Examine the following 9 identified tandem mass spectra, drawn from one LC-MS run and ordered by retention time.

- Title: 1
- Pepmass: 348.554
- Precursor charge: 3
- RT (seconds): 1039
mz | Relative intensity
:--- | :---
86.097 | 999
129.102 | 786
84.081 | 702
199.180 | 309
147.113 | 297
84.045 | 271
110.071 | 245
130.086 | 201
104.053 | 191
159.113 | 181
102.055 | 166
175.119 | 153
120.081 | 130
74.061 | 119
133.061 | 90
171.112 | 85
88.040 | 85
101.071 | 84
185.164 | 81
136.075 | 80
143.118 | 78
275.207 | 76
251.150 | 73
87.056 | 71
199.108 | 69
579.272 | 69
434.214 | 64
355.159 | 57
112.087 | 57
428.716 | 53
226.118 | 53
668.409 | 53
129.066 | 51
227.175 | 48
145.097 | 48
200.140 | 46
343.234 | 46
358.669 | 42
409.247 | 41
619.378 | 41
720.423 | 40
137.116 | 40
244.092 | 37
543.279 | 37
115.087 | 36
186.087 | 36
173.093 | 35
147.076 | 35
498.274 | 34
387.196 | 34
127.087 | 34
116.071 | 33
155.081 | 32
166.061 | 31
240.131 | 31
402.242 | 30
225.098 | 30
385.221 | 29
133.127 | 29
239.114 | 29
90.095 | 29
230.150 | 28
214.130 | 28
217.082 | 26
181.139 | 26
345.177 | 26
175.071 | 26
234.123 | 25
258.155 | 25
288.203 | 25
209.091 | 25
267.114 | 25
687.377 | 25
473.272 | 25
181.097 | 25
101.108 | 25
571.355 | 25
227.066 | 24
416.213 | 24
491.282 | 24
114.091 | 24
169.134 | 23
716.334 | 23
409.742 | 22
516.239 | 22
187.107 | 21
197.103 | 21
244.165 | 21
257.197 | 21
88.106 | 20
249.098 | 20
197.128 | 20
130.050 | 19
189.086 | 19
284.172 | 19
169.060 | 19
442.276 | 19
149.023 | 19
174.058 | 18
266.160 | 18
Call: LIPTKTDKK (confident)
What each peak is:
- 74.061: y1^2
- 84.081: imm. K-NH3
- 86.097: imm. L/I
- 88.040: imm. D
- 101.108: imm. K
- 129.102: y1-H2O
- 130.086: y1-NH3
- 147.113: y1
- 187.107: y3-NH3^2
- 199.180: a2
- 227.175: b2
- 257.197: y2-H2O
- 275.207: y2
- 345.177: int KTD
- 409.247: y7^2
- 473.272: y4-H2O
- 491.282: y4
- 543.279: int PTKTD
- 619.378: y5
- 720.423: y6

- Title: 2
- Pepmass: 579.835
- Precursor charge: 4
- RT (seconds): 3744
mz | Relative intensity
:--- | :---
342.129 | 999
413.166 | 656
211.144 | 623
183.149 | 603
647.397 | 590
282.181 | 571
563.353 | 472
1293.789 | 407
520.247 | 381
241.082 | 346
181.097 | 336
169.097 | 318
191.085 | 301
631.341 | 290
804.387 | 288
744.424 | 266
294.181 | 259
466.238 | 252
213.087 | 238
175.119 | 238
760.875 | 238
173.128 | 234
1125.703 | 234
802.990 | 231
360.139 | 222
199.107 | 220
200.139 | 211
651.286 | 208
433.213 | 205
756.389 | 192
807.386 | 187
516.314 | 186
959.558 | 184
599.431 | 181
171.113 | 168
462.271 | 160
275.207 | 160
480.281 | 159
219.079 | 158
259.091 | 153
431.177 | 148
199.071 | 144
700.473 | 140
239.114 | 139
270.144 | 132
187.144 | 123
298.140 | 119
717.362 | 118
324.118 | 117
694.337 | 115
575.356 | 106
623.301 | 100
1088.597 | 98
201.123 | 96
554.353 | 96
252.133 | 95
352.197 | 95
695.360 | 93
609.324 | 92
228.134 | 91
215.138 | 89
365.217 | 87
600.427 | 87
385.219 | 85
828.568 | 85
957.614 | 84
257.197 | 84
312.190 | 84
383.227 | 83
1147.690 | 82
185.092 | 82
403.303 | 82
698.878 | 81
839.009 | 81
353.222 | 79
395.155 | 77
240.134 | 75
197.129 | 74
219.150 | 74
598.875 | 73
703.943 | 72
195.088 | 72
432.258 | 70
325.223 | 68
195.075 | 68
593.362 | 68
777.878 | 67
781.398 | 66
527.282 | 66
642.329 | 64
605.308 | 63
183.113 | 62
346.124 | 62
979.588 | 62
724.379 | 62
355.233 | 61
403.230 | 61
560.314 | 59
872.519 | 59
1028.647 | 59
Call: (ac)-SETAPLAPTIPAPAEKTPVKKK (confident)
What each peak is:
- 240.134: int APA
- 241.082: b2-H2O
- 252.133: int TAP-H2O
- 257.197: y2-H2O
- 259.091: b2
- 270.144: int TAP
- 275.207: y2
- 282.181: int APL
- 294.181: int PTI-H2O
- 298.140: int PAE
- 312.190: int PTI
- 325.223: int PVK
- 342.129: b3-H2O
- 360.139: b3
- 383.227: int TAPL
- 403.303: y3
- 413.166: b4-H2O
- 431.177: b4
- 480.281: int PLAPT
- 527.282: int PAEKT
- 554.353: y10-H2O^2
- 563.353: y10^2
- 593.362: int PLAPTI
- 598.875: y11^2
- 599.431: y5
- 623.301: b6-H2O
- 647.397: y12^2
- 694.337: b7-H2O
- 700.473: y6
- 703.943: y13^2
- 802.990: y15^2
- 828.568: y7
- 957.614: y8
- 1028.647: y9
- 1125.703: y10
- 1293.789: y12

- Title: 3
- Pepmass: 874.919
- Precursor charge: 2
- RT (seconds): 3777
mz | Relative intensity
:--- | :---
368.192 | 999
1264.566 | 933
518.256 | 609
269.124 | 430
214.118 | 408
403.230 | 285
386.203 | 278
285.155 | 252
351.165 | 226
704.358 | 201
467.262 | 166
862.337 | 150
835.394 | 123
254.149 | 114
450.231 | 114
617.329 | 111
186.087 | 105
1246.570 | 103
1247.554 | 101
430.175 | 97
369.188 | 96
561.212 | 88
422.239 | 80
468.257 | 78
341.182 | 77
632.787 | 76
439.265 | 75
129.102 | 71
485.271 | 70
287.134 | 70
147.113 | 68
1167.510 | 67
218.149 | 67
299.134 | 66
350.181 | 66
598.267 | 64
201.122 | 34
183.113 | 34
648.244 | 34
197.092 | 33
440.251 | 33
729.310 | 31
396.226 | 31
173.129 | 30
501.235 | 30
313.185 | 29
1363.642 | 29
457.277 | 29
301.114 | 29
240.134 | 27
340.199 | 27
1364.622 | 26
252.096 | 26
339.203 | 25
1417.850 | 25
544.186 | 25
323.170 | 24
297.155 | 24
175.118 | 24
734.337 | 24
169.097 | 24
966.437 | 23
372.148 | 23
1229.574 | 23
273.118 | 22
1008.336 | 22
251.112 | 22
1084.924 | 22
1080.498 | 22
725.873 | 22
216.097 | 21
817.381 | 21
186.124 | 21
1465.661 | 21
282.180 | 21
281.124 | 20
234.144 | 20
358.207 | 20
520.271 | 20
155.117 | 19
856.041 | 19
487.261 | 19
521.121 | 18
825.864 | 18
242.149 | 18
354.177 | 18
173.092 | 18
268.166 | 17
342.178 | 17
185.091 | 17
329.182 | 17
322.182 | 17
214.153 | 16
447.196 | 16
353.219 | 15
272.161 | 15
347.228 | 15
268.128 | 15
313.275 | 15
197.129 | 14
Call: VNATVPSNMMSVN(deam)GQAK (confident)
What each peak is:
- 129.102: y1-H2O
- 147.113: y1
- 173.092: int AT
- 185.091: int PS
- 186.087: int NA
- 186.124: a2
- 197.092: b2-NH3
- 197.129: int VP
- 201.122: y2-NH3
- 214.118: b2
- 218.149: y2
- 254.149: int ATV-H2O
- 268.128: b3-NH3
- 269.124: int NAT-H2O
- 272.161: int ATV
- 281.124: int PSN-H2O
- 285.155: b3
- 287.134: int NAT
- 299.134: int PSN
- 301.114: int N(deam)GQ
- 329.182: y3-NH3
- 358.207: a4
- 368.192: b4-H2O
- 372.148: int N(deam)GQA
- 386.203: b4
- 403.230: y4
- 430.175: int PSNM
- 457.277: a5
- 467.262: b5-H2O
- 485.271: b5
- 518.256: y5
- 561.212: int PSNMM
- 617.329: y6
- 632.787: y12^2
- 648.244: int PSNMMS
- 704.358: y7
- 817.381: y8-H2O
- 835.394: y8
- 966.437: y9
- 1167.510: y11
- 1264.566: y12
- 1363.642: y13

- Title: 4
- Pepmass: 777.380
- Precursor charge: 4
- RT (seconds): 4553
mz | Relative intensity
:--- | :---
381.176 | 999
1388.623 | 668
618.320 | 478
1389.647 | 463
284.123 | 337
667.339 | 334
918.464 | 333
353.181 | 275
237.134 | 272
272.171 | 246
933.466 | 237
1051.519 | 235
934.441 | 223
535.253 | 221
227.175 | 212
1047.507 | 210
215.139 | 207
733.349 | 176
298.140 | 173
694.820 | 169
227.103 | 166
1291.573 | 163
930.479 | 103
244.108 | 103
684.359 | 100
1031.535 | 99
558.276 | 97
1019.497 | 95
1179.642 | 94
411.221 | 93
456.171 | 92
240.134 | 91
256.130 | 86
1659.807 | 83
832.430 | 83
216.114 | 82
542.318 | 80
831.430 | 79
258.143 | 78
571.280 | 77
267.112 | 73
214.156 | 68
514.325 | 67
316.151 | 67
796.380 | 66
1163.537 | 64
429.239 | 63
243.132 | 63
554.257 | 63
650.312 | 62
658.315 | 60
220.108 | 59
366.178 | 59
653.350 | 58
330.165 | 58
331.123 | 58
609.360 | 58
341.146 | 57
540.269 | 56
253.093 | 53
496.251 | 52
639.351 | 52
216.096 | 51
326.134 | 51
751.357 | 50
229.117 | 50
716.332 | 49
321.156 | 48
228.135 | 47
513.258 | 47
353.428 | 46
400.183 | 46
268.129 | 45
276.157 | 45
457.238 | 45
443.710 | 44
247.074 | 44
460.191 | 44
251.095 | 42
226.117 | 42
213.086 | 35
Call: LLDSLEPPGEPGPSTNIPENDTVDGREEK via the M+1 peak (fairly confident)
What each peak is:
- 227.175: b2
- 258.143: y2-H2O
- 276.157: y2
- 284.123: int PGE
- 298.140: int LDS-H2O
- 316.151: int LDS
- 330.165: int SLE
- 331.123: int NDT
- 341.146: int PEN
- 381.176: int EPPG
- 400.183: int PSTN
- 411.221: b4-H2O
- 429.239: b4
- 456.171: int PEND
- 514.325: a5
- 535.253: int PPGEPG
- 542.318: b5
- 554.257: int PGPSTN
- 618.320: y5
- 653.350: b6-H2O
- 694.820: y12^2
- 716.332: y6-NH3
- 733.349: y6
- 751.357: y13^2
- 832.430: y7
- 933.466: y8
- 1051.519: b10
- 1291.573: y11
- 1388.623: y12

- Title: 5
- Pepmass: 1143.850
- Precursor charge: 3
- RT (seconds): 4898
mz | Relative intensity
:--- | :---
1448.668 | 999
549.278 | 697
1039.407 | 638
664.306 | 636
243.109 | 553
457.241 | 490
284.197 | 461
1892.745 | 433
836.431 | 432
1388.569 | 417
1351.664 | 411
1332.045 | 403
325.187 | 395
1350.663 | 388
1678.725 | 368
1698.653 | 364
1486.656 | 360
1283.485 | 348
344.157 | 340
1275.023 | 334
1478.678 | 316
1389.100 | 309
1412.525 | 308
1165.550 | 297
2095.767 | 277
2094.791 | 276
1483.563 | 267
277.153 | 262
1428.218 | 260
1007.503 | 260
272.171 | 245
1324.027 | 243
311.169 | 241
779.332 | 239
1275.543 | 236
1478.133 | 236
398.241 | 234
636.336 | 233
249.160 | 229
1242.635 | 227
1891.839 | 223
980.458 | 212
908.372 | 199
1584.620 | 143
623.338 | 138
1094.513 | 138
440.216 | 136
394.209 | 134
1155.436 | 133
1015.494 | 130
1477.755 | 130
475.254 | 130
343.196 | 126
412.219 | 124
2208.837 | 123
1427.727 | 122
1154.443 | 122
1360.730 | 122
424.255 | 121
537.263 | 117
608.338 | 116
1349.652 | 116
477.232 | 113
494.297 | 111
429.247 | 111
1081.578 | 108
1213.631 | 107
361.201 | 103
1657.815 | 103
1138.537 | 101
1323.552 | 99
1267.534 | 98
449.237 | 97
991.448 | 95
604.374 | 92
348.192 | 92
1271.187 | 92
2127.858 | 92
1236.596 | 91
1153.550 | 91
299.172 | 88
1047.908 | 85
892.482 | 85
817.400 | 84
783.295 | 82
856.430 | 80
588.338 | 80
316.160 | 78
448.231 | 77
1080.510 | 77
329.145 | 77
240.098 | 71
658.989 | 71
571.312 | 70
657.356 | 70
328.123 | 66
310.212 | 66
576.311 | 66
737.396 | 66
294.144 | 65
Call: ITQNPVINGNVALSDGHNTAEEDMEDDTSWR via the M+1 peak (fairly confident)
What each peak is:
- 284.197: int VAL
- 310.212: int PVI
- 311.169: int NPV
- 325.187: b3-H2O
- 343.196: b3
- 344.157: int TQN
- 361.201: y2
- 398.241: int NVAL
- 424.255: int NPVI
- 429.247: a4
- 440.216: b4-NH3
- 448.231: y3
- 457.241: b4
- 537.263: b5-NH3
- 549.278: y4
- 636.336: b6-NH3
- 664.306: y5
- 779.332: y6
- 908.372: y7
- 1039.407: y8
- 1047.908: y18^2
- 1154.443: y9
- 1275.023: y23^2
- 1283.485: y10
- 1323.552: y24-NH3^2
- 1332.045: y24^2
- 1388.569: y25^2
- 1412.525: y11
- 1478.133: y27-NH3^2
- 1483.563: y12
- 1486.656: y27^2
- 1584.620: y13
- 1698.653: y14
- 1892.745: y16
- 2094.791: y18

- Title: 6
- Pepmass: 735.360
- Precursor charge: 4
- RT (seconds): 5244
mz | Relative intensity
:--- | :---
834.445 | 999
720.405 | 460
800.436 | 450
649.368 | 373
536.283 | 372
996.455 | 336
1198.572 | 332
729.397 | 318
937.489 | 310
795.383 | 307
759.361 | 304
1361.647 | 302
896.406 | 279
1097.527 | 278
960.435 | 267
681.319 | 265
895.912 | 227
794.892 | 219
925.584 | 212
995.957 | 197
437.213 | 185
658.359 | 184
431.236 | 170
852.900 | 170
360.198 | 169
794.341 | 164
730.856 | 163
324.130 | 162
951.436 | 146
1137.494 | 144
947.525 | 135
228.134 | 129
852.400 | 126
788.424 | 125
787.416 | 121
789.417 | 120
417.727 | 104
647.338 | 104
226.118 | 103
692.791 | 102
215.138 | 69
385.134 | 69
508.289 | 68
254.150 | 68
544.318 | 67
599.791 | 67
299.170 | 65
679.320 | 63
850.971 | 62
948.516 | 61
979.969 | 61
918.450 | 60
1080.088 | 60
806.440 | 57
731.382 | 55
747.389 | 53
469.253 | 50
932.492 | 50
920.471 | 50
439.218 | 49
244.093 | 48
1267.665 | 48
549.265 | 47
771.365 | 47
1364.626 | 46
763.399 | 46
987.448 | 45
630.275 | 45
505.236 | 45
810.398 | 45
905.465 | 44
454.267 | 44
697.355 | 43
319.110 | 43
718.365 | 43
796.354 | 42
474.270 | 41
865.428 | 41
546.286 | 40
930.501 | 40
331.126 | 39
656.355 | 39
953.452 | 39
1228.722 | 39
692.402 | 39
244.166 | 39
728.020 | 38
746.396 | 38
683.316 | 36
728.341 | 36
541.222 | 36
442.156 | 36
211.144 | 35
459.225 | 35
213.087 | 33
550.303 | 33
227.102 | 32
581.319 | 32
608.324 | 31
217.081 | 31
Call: GHELVLANIAESDAGVYTC(cam)HAANLAGQR via the M+1 peak (fairly confident)
What each peak is:
- 217.081: int ES
- 228.134: int NI
- 244.093: int DAG
- 299.170: int LAN
- 324.130: b3
- 331.126: int SDAG
- 360.198: y3
- 417.727: b8^2
- 431.236: y4
- 437.213: b4
- 469.253: y9^2
- 474.270: b9^2
- 508.289: a5
- 536.283: b5
- 544.318: y5
- 549.265: y10^2
- 599.791: y11^2
- 649.368: b6
- 658.359: y6
- 681.319: y12^2
- 720.405: b7
- 729.397: y7
- 730.856: y13^2
- 759.361: y14^2
- 794.892: y15^2
- 800.436: y8
- 834.445: b8
- 852.400: y16^2
- 852.900: y16^2 isotope
- 895.912: y17^2
- 896.406: y17^2 isotope
- 920.471: y9-NH3
- 930.501: b9-NH3
- 937.489: y9
- 947.525: b9
- 951.436: y18-H2O^2
- 960.435: y18^2
- 987.448: y19-NH3^2
- 995.957: y19^2
- 996.455: y19^2 isotope
- 1097.527: y10
- 1198.572: y11
- 1361.647: y12

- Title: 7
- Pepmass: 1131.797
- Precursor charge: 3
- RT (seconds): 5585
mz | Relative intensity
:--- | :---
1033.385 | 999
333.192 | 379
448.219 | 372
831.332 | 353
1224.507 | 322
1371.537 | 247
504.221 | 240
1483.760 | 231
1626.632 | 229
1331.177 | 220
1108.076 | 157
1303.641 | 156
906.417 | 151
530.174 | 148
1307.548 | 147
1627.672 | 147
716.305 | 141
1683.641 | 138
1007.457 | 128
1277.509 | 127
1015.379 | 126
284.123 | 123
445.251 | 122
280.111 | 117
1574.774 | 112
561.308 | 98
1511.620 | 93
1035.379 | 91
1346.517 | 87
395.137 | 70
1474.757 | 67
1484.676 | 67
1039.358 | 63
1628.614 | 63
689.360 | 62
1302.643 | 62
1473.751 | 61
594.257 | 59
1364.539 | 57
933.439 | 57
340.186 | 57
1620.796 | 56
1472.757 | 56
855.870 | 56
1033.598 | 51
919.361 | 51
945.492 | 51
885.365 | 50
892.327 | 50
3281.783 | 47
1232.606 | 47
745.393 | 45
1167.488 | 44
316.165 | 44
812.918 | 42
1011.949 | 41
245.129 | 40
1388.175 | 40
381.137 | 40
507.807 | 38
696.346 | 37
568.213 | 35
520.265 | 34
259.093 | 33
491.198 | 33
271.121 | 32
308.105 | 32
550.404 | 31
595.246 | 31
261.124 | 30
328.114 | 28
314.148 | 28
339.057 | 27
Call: MRSEPDDSDPFSFDGPEIM(ox)GC(cam)TGC(cam)QIDWK (confident)
What each peak is:
- 245.129: int PF
- 261.124: int IM(ox)
- 271.121: b2-NH3
- 284.123: int GPE
- 316.165: y2-NH3
- 328.114: int PDD
- 333.192: y2
- 340.186: int PEI
- 448.219: y3
- 504.221: b4
- 530.174: int PDDSD
- 561.308: y4
- 594.257: int PFSFD
- 689.360: y5
- 716.305: b6
- 831.332: b7
- 855.870: y14^2
- 906.417: y7
- 1007.457: y8
- 1015.379: b9-H2O
- 1033.385: b9
- 1167.488: y9
- 1224.507: y10
- 1277.509: b11
- 1307.548: y11-CH4SO
- 1346.517: b12-H2O
- 1364.539: b12
- 1371.537: y11
- 1511.620: b13
- 1626.632: b14
- 1683.641: b15

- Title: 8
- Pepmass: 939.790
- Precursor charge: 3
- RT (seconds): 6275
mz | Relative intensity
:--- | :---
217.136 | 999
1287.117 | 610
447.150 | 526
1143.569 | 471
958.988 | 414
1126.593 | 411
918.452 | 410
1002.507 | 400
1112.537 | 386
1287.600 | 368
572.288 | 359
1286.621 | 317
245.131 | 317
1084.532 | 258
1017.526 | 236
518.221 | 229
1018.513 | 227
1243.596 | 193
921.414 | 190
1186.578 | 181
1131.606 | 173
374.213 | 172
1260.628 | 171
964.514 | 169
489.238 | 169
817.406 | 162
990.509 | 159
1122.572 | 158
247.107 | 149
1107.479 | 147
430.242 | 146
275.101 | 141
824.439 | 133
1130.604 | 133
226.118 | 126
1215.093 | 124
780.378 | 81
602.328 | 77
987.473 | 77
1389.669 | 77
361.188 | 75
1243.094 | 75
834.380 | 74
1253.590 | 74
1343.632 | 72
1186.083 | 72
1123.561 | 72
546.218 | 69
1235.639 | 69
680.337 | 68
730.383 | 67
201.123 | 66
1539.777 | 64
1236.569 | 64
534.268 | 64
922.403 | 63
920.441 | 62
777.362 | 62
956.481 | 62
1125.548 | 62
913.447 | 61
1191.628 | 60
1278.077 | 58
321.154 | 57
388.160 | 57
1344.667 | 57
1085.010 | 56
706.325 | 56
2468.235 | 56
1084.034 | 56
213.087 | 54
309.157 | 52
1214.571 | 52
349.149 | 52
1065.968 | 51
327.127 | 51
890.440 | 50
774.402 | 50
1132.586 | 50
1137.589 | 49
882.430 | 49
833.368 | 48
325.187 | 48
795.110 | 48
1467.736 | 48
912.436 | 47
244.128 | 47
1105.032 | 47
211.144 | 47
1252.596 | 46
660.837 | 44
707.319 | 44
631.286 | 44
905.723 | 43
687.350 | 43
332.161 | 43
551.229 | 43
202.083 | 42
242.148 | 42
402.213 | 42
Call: MLSGGFGYSPFLSITDGNMPGTRPASR via the M+1 peak (fairly confident)
What each peak is:
- 202.083: int SGG
- 217.136: a2
- 245.131: b2
- 332.161: b3
- 349.149: int SGGF
- 430.242: y4
- 572.288: y11^2
- 680.337: y13^2
- 780.378: y15^2
- 824.439: y8-NH3
- 958.988: y18^2
- 1002.507: y19^2
- 1084.034: y20^2
- 1084.532: y20^2 isotope
- 1112.537: y21^2
- 1125.548: y11-H2O
- 1143.569: y11
- 1186.083: y22^2
- 1186.578: y22^2 isotope
- 1214.571: y23^2
- 1243.094: y24^2
- 1243.596: y24^2 isotope
- 1286.621: y25^2
- 1287.117: y25^2 isotope

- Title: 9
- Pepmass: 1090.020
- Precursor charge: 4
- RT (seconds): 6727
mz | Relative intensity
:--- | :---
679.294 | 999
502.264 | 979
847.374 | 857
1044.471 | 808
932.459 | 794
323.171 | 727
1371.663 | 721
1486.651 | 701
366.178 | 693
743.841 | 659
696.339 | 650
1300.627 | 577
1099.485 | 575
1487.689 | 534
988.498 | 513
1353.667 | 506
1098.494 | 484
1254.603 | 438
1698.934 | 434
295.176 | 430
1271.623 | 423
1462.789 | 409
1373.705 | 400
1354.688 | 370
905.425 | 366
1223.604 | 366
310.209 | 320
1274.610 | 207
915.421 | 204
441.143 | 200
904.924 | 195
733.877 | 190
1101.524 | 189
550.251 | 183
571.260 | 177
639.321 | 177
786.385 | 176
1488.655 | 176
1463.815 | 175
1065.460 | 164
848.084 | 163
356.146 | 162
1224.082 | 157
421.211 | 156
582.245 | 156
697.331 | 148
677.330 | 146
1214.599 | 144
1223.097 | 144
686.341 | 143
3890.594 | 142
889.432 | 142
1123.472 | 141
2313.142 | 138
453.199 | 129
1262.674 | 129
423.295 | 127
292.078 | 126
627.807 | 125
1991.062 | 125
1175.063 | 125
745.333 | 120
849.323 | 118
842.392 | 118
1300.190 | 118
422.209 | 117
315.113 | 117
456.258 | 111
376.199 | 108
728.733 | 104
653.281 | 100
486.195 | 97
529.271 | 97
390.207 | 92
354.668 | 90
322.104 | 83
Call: DHLPPPEEEPLVLMC(cam)GPPPMIQ(deam)YAC(cam)LPNLDHVGHPTER (fairly confident)
What each peak is:
- 315.113: int C(cam)GP
- 356.146: int PEE
- 366.178: b3
- 421.211: int PPPE
- 423.295: int PLVL
- 453.199: int PPEE
- 502.264: y4
- 550.251: int PPPEE
- 571.260: b10^2
- 582.245: int PPEEE
- 627.807: b11^2
- 639.321: y5
- 677.330: b12^2
- 679.294: int PPPEEE
- 686.341: y12^2
- 696.339: y6
- 733.877: b13^2
- 786.385: b7
- 915.421: b8
- 932.459: y8
- 1044.471: b9
- 1175.063: y20^2
- 1214.599: y21-H2O^2
- 1223.604: y21^2
- 1254.603: b11
- 1274.610: y11
- 1300.627: y23^2
- 1353.667: b12
- 1371.663: y12

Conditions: The sample originates from Homo sapiens. The proteins underwent trypsin digestion. The method of fragmentation was HCD.